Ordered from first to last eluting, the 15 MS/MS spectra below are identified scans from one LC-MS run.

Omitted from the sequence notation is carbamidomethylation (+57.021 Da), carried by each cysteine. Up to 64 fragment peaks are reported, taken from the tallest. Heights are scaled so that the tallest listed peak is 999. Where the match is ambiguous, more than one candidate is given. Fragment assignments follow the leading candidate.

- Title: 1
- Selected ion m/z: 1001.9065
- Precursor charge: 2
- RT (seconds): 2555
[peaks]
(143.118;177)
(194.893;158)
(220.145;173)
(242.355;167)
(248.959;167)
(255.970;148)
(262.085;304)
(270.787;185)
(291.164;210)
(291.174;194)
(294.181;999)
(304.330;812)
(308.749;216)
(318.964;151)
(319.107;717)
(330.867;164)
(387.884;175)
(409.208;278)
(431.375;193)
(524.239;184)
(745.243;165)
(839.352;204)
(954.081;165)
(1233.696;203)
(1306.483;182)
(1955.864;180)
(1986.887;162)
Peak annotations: y2 +FK (294.181), y3 +D (409.208), y4 +D (524.239), y7 +NSN (839.352), b2 +TC (262.085), b3 +G (319.107)
Interpretation: TCGLCGTYNHNSNDDFK
Certainty: high, 90%

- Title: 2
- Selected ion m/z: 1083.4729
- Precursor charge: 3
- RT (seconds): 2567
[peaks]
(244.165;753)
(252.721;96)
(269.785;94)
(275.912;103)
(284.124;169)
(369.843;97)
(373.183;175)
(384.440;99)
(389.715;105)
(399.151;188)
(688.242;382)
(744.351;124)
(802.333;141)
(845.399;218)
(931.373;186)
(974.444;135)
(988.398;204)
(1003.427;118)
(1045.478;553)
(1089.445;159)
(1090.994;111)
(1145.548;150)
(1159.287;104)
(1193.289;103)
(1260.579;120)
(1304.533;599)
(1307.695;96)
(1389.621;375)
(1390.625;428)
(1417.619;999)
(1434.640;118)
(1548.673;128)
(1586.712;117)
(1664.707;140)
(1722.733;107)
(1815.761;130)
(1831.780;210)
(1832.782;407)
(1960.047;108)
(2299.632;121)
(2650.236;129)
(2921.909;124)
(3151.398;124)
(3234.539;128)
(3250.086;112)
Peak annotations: y2 +PK (244.165), y6 (744.351), y7 +T (845.399), y8 +E (974.444), y9 +A (1045.478), y14 (1548.673), y17 +PAD (1831.780), b3 +RTD (373.183), b7 (802.333), b8 +E (931.373), b9 +G (988.398), b10 +T (1089.445), b12 +SQ (1304.533), b13 +L (1417.619), b17 (1815.761), a13 (1389.621), PAD internal (284.124), PADD internal (399.151), a13 M+1 (1390.625), y17 M+1 (1832.782)
Interpretation: RTDEGNEEGTSQLPADDSSDVAETNEEQPK
Certainty: high, 90%

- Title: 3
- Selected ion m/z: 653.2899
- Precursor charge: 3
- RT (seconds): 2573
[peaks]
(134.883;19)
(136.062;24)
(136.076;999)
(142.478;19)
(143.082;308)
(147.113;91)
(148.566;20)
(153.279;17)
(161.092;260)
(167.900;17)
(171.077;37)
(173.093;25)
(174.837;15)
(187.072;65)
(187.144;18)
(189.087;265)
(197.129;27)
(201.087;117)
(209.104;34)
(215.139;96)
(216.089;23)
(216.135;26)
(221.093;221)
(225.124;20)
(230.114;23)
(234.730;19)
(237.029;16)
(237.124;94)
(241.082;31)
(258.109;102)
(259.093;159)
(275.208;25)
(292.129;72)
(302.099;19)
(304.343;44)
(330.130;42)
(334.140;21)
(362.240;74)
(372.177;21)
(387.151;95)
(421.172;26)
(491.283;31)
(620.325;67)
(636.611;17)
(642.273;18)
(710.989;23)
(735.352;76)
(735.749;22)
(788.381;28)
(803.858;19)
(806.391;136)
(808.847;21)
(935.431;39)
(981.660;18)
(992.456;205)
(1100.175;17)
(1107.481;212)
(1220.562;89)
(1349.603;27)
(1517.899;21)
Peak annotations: y1 +K (147.113), y2 +K (275.208), y3 +S (362.240), y4 +E (491.283), y5 +E (620.325), y6 +D (735.352), y7 +A (806.391), y8 +E (935.431), y9 +G (992.456), y10 +D (1107.481), y11 +L (1220.562), y12 +E (1349.603), y15²⁺ +GAE (803.858), b2 +ST (189.087), y7-H2O (788.381), b2-H2O (171.077), b3-H2O (334.140), a2 (161.092), AE-CO internal (173.093), GE internal (187.072), AE internal (201.087), SK internal (216.135), YG internal (221.093), EE-H2O internal (241.082), GAE internal (258.109), EE internal (259.093), YGA internal (292.129), DGE internal (302.099), AEE internal (330.130), EEL internal (372.177), GAEE internal (387.151), YGAE internal (421.172), imm Y (136.076)
Interpretation: STYGAEELDGEADEESKK
Certainty: very high, 99%

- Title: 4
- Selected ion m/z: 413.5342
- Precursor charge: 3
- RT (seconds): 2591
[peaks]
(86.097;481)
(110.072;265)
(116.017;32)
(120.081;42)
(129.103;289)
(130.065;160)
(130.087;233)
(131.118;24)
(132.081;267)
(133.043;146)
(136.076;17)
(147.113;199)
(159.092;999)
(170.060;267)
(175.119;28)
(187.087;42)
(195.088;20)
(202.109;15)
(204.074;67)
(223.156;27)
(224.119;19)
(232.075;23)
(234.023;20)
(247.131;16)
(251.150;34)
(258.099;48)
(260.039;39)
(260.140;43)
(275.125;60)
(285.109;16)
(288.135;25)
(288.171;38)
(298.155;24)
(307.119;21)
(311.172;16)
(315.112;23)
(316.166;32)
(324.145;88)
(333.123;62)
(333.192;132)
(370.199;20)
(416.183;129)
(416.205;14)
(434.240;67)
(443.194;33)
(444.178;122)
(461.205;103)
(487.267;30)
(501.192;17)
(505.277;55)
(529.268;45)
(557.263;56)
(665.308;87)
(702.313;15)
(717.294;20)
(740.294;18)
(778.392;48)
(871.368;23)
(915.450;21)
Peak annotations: y1 +K (147.113), y2 +W (333.192), y3 +T (434.240), y4 +A (505.277), y5 +C (665.308), y6 +I (778.392), y7 +H (915.450), b2 +WH (324.145), b3 +H (461.205), y1-H2O (129.103), y1-NH3 (130.087), y2-NH3 (316.166), y4-H2O (487.267), b3-H2O (443.194), HI-CO internal (223.156), CA internal (232.075), HH-CO internal (247.131), HI internal (251.150), TW-CO internal (260.140), HH internal (275.125), TW internal (288.135), CAT-H2O internal (315.112), CAT internal (333.123), imm L/I (86.097), imm H (110.072), imm C(cam) (133.043), imm W (159.092)
Interpretation: WHHICATWK
Certainty: very high, 99%

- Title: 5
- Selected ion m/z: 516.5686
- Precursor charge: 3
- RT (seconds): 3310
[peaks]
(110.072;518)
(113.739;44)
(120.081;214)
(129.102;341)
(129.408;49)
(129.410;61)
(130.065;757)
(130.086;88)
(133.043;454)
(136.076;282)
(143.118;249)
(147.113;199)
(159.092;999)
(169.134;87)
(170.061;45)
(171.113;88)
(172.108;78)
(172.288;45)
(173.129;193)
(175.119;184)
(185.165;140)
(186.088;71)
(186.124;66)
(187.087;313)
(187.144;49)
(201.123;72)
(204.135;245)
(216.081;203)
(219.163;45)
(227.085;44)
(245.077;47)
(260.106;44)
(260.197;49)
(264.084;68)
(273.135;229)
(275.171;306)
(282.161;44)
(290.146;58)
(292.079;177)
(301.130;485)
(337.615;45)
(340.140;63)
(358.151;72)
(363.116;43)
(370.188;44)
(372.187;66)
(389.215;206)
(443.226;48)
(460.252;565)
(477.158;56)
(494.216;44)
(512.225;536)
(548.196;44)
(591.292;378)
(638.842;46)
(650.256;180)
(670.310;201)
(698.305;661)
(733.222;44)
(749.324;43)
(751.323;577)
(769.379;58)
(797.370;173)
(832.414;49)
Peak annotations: y1 +K (147.113), y2 +G (204.135), y3 +A (275.171), y4 +N (389.215), y5 +A (460.252), y6 +M (591.292), y7 +C (751.323), b2 +HY (301.130), b3 +G (358.151), b5 +PG (512.225), b6 +W (698.305), b7 +V (797.370), y1-H2O (129.102), y1-NH3 (130.086), y2-H2O (186.124), y4-NH3 (372.187), y5-NH3 (443.226), b3-H2O (340.140), b5-H2O (494.216), a2 (273.135), a6 (670.310), a7 (769.379), AN internal (186.088), VC internal (260.106), CM-CO internal (264.084), CM internal (292.079), CMA internal (363.116), CMAN internal (477.158), imm H (110.072), imm C(cam) (133.043), imm Y (136.076), imm W (159.092)
Interpretation: HYGPGWVCMANAGK
Certainty: very high, 99%

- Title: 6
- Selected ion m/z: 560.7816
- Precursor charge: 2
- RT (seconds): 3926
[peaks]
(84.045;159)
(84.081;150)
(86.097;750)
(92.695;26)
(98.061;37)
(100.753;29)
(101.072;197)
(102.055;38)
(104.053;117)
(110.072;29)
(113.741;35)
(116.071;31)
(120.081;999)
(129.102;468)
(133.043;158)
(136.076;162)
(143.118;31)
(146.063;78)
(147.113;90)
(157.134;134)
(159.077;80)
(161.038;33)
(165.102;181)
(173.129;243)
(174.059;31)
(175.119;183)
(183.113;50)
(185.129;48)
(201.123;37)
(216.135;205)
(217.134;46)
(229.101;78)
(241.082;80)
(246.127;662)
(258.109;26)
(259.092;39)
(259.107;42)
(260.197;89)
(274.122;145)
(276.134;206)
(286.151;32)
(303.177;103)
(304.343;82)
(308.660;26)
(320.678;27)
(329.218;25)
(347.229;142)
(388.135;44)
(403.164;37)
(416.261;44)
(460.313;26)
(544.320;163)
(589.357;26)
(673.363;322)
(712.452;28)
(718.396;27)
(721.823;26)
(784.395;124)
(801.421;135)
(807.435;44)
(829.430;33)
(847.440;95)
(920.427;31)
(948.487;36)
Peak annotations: y2 +KI (260.197), y3 +S (347.229), y4 +I (460.313), y5 +E (589.357), y6 +E (718.396), y7 +E (847.440), b2 +CL (274.122), b3 +E (403.164), y3-H2O (329.218), y7-H2O (829.430), a1 (133.043), a2 (246.127), EEE internal (388.135), imm E-H2O (84.045), imm K-NH3 (84.081), imm L/I (86.097), imm E (102.055)
Interpretation: CLEEEISKI
Certainty: very high, 99%

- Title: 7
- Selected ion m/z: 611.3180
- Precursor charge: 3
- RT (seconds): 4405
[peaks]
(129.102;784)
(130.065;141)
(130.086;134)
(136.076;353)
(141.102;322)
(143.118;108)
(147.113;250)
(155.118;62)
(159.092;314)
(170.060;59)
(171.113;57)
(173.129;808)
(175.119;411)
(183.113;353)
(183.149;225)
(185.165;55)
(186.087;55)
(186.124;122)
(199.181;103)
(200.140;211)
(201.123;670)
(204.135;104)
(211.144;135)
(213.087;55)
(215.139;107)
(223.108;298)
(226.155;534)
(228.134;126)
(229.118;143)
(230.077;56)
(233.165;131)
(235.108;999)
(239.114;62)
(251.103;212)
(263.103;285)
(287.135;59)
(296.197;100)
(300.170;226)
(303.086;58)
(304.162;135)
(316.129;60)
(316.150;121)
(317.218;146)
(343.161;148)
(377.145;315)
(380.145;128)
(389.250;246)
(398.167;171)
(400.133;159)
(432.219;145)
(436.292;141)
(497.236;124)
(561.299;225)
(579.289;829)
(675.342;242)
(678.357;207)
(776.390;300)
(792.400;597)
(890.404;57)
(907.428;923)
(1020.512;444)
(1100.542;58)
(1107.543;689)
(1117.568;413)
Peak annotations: y1 +R (175.119), y3 +LT (389.250), y5 +GD (561.299), y6 +N (675.342), y7 +T (776.390), y8 +M (907.428), y9 +I (1020.512), y10 +P (1117.568), b2 +DF (263.103), b3 +N (377.145), y3-H2O²⁺ (186.124), y8-NH3 (890.404), y10-NH3 (1100.542), a2 (235.108), LPKP internal (436.292)
Interpretation: DFNLPKPIMTNGDLTR
Certainty: very high, 99%

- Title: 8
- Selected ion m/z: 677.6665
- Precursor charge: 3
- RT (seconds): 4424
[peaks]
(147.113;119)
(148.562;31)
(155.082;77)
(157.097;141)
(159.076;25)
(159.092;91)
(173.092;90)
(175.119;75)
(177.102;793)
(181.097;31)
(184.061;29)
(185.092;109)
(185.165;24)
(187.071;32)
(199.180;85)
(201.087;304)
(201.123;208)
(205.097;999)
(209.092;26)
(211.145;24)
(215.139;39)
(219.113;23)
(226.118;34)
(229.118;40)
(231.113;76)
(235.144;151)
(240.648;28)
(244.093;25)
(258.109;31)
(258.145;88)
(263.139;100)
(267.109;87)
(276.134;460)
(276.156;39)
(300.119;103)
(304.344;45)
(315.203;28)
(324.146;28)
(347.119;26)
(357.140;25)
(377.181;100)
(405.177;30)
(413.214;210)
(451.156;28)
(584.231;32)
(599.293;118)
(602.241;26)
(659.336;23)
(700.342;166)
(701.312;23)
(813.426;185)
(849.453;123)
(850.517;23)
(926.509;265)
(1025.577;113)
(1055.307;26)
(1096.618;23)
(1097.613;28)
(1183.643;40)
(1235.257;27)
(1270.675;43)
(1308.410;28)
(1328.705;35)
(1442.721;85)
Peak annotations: y1 +K (147.113), y2 +E (276.156), y3 +H (413.214), y4 +W (599.293), y5 +T (700.342), y6 +L (813.426), y7 +L (926.509), y8 +V (1025.577), y9 +A (1096.618), y10 +S (1183.643), y11 +S (1270.675), y13 +DG (1442.721), b2 +GF (205.097), b3 +A (276.134), b4 +E (405.177), y2-H2O (258.145), a2 (177.102), a4 (377.181), PS-CO internal (157.097), SA internal (159.076), AE-CO internal (173.092), PS internal (185.092), AE internal (201.087), LT internal (215.139), FA internal (219.113), HE internal (267.109), PSD internal (300.119), WH internal (324.146), SDGS internal (347.119), PSDG internal (357.140), imm W (159.092), y9 M+1 (1097.613)
Interpretation: GFAEPSDGSSAVLLTWHEK
Certainty: very high, 99%

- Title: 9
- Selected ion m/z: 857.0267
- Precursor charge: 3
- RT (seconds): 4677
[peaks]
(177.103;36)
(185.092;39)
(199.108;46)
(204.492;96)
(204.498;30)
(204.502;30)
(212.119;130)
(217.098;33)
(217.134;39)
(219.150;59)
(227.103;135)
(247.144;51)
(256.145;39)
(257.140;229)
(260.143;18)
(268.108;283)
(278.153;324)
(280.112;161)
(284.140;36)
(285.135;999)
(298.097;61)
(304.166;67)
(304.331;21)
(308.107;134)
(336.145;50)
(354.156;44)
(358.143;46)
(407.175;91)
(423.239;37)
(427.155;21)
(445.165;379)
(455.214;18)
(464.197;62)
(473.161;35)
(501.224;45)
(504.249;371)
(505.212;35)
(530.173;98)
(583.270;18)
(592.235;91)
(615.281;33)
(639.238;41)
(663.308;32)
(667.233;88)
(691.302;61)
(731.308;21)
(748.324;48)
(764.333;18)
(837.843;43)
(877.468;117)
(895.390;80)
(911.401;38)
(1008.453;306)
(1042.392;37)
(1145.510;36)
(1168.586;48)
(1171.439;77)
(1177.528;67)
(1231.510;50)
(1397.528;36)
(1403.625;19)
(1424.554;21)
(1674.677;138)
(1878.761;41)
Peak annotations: y2 +MK (278.153), y4 +PE (504.249), y6 +ME (764.333), y7 +F (911.401), y8 +P (1008.453), y9 +H (1145.510), y14 (1674.677), y14²⁺ (837.843), y16 +GF (1878.761), b2 +FH (285.135), b3 +C (445.165), b4 +F (592.235), b5 +V (691.302), b6 +G (748.324), b7 +F (895.390), b12 (1424.554), y2-H2O (260.143), y5-H2O (615.281), b3-H2O (427.155), a2 (257.140), a5 (663.308), PS internal (185.092), EP-CO internal (199.108), FV-CO internal (219.150), EP internal (227.103), FV internal (247.144), CF-CO internal (280.112), HC internal (298.097), FVG internal (304.166), CF internal (308.107), MEP internal (358.143), CFV internal (407.175), CFVG internal (464.197), PFME internal (505.212), PSDDD internal (530.173), PSDDDH internal (667.233), PFMEPE internal (731.308)
Interpretation: FHCFVGFPSDDDHPFMEPEMK
Certainty: very high, 99%

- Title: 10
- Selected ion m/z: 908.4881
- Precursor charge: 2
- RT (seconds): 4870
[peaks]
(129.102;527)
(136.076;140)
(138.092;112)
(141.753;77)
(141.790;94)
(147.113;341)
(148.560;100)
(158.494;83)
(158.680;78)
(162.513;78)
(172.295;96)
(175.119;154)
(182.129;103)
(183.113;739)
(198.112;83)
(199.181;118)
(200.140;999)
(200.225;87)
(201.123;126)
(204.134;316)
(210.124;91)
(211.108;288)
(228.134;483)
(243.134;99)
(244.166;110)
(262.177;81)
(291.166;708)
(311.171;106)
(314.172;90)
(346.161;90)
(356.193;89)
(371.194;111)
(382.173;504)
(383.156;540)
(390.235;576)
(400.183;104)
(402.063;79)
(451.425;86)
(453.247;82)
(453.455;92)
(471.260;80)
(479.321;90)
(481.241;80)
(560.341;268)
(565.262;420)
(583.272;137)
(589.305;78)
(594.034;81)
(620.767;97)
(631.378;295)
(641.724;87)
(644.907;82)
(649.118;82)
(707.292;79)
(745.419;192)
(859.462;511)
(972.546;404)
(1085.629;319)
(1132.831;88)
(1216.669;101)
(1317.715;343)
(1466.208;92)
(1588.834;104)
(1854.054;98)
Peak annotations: y1 +K (147.113), y2 +G (204.134), y3 +S (291.166), y4 +V (390.235), y6 +GI (560.341), y7 +A (631.378), y8 +N (745.419), y9 +N (859.462), y10 +I (972.546), y11 +L (1085.629), y12 +M (1216.669), y13 +T (1317.715), y16 +GDV (1588.834), b2 +QV (228.134), b4 +GD (400.183), y1-H2O (129.102), b2-H2O (210.124), b2-NH3 (211.108), b4-H2O (382.173), b4-NH3 (383.156), b5-H2O (481.241), b6-NH3 (583.272), a2 (200.140), VT-H2O internal (183.113), VT internal (201.123), NAGI internal (356.193), VGDV internal (371.194)
Interpretation: QVGDVTMLINNAGIVSGK
Certainty: very high, 99%

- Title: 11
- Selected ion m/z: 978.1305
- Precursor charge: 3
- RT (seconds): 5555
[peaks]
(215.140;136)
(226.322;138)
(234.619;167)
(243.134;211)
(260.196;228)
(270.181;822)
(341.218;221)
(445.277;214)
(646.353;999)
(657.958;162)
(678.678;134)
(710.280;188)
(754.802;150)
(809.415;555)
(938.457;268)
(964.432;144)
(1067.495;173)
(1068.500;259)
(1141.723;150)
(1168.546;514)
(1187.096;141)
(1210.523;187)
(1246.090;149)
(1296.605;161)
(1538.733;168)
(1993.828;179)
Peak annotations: y2 +LK (260.196), y4 +GQ (445.277), y6 +SN (646.353), y7 +Y (809.415), y8 +E (938.457), y9 +E (1067.495), y10 +T (1168.546), y11 +Q (1296.605), y13 +LE (1538.733), b3 +GVL (270.181), b4 +A (341.218), b11 (1210.523), LE-CO internal (215.140), LE internal (243.134)
Interpretation: GVLACLDGYM[+15.9949]NIALEQTEEYSNGQLK
Certainty: high, 90%

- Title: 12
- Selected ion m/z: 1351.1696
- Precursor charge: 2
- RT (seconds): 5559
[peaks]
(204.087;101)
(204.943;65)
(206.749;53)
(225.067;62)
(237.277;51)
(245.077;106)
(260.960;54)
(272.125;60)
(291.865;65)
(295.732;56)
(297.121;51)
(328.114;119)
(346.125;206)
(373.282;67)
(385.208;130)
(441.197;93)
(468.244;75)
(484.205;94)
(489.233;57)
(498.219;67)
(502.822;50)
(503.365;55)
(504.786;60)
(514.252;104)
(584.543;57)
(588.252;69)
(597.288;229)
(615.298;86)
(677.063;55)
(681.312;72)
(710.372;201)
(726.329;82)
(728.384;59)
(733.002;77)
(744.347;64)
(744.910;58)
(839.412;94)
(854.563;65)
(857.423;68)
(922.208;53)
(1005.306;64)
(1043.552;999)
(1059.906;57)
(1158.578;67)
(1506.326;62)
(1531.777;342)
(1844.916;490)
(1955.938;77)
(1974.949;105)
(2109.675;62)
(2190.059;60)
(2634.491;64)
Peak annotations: y3 +ILK (373.282), y9 (1043.552), y10 +D (1158.578), y13 +PYI (1531.777), y16 +PSE (1844.916), b4 (385.208), b5 +E (514.252), b6 +T (615.298), b7 +I (728.384), b8 +E (857.423), y17-H2O (1955.938), b6-H2O (597.288), b7-H2O (710.372), b8-H2O (839.412), DE internal (245.077), GVD internal (272.125), DET-H2O internal (328.114), DET internal (346.125), PYID internal (489.233)
Interpretation: IGVDETIEPSEPYIDPNTGDWILK
Certainty: high, 90%

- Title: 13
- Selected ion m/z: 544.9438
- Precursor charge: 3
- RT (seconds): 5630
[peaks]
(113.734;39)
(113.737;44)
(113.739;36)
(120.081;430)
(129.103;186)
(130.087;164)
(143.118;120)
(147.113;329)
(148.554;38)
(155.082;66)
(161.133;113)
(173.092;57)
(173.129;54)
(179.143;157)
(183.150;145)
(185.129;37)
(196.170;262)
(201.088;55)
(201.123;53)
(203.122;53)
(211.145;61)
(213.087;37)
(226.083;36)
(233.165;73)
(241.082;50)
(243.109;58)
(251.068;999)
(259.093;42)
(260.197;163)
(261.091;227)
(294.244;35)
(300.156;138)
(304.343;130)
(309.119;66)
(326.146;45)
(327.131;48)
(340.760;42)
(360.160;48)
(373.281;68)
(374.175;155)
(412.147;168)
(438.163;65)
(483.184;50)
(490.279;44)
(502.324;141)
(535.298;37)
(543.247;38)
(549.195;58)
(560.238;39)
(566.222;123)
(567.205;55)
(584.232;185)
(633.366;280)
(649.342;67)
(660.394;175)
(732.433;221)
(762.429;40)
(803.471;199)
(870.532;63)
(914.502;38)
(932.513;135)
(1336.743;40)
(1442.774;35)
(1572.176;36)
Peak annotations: y1 +K (147.113), y2 +I (260.197), y3 +L (373.281), y4 +E (502.324), y5 +M (633.366), y6 +V (732.433), y7 +A (803.471), y8 +E (932.513), b2 +EE (259.093), y1-H2O (129.103), y1-NH3 (130.087), y8-H2O (914.502), b2-H2O (241.082), b4-H2O (412.147), b5-H2O (483.184), b6-H2O (584.232), NGA internal (243.109), VEA internal (300.156), VME internal (360.160), MEL internal (374.175)
Interpretation: EENGATVEAVMELIK
Certainty: very high, 99%

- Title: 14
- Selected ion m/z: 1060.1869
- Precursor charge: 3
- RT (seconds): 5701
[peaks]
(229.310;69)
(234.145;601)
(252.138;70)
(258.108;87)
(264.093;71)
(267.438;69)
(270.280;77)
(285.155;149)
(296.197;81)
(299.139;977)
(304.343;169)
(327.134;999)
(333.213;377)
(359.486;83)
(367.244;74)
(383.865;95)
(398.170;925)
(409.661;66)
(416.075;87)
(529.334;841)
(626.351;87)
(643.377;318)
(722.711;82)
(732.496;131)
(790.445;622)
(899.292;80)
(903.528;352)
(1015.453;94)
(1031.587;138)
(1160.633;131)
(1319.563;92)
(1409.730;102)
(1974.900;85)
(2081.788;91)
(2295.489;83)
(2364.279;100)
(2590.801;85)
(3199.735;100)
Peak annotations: y2 +SK (234.145), y3 +V (333.213), y5 +PV (529.334), y6 +N (643.377), y7 +F (790.445), y8 +I (903.528), y9 +Q (1031.587), y10 +E (1160.633), b2 +YY (327.134), b3 +A (398.170), b12 (1409.730), y6-NH3 (626.351), a2 (299.139), EQ internal (258.108), AVN internal (285.155), PVV internal (296.197), PLR internal (367.244)
Interpretation: YYAVNFPLRDGIDDESYEQIFNPVVSK
Certainty: high, 90%

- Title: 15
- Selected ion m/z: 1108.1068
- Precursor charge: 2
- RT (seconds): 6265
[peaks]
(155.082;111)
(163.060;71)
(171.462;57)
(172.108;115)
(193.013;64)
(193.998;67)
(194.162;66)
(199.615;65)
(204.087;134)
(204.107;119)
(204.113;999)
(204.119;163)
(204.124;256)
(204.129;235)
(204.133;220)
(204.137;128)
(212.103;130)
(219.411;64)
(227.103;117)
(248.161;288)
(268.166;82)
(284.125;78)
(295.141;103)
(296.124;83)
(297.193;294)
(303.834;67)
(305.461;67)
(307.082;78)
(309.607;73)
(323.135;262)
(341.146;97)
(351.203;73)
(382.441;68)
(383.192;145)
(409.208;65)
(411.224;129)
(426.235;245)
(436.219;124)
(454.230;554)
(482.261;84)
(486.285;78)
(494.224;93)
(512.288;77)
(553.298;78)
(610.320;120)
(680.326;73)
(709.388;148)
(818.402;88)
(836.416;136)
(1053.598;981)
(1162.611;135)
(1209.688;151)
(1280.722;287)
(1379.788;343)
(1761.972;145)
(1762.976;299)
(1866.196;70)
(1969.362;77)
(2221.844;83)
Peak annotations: y2 +TK (248.161), y3 +Y (411.224), y9 (1053.598), y11 +GV (1209.688), y12 +A (1280.722), y13 +V (1379.788), y17 (1761.972), b2 +GP (155.082), b3 +G (212.103), b5 +LE (454.230), b7 +PE (680.326), b9 +GV (836.416), b13 (1162.611), b5-H2O (436.219), b9-H2O (818.402), a5 (426.235), PGL internal (268.166), PEG internal (284.125), PEGV internal (383.192), PEGVV internal (482.261), PEGVVA internal (553.298), y17 M+1 (1762.976)
Interpretation: GPGLEPEGVVAGVPALFTIYTK
Certainty: high, 90%

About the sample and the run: Proteolysis was carried out with trypsin. Mass spectrometer used: Q Exactive.